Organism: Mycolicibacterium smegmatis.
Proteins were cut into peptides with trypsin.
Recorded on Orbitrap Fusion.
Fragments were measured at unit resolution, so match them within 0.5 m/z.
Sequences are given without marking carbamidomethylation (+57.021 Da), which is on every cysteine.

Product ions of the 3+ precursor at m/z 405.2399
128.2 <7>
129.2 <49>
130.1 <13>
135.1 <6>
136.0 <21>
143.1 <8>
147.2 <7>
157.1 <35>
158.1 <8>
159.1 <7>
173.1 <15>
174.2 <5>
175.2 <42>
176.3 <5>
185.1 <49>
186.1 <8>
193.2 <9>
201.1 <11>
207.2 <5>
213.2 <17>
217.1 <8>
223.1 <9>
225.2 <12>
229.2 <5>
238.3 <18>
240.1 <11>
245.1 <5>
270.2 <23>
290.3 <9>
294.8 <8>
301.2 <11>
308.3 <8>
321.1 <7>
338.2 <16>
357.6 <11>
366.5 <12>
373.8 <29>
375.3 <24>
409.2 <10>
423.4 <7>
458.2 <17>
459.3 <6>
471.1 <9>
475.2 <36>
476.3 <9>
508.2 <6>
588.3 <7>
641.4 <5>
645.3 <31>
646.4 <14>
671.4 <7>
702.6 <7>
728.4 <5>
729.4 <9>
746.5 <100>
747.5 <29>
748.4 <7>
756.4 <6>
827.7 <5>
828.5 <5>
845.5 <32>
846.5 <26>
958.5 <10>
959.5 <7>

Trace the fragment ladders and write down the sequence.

The precursor appears at m/z 405.2399 with charge 3+; its neutral mass is 1212.698 Da.

y ladder from the C-terminus, baseline water + proton = 19.018:
y1 175.2: +156.2 = R
y2 338.2: +163.0 = Y
y3 475.2: +137.0 = H
y4 588.3: +113.1 = L/I
y5 645.3: +57.0 = G
y6 746.5: +101.2 = T
y7 845.5: +99.0 = V
y8 958.5: +113.0 = L/I
Intact peptide (MH+) less the final y ion: 255.2 = a gap (could be R + V, in either order)

Partial sequence: [gap 255.2]LVTGLHYR. Read L as L or I.

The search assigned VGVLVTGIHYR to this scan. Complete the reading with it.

- VGV: calculated 255.158, observed 255.2
Calculated mass 1212.698 Da; observed 1212.698 Da.

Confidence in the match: very strong
Assignments: 746.5 (y(6)), 129.2 (a(2)), 185.1 (b(4)²⁺), 175.2 (y(1)), 475.2 (y(3)), 157.1 (b(2)), 845.5 (y(7)), 645.3 (y(5)), 373.8 (y(6)²⁺), 747.5 (y(6) iso1), 136.0 (imm Y), 458.2 (y(3)-NH3), 338.2 (y(2)), 646.4 (y(5) iso1), 958.5 (y(8)), 729.4 (y(6)-NH3), 476.3 (y(3) iso1), 294.8 (y(4)²⁺), 321.1 (y(2)-NH3), 588.3 (y(4)), 423.4 (y(7)²⁺), 959.5 (y(8) iso1), 459.3 (y(3)-NH3 iso1), 728.4 (y(6)-H2O)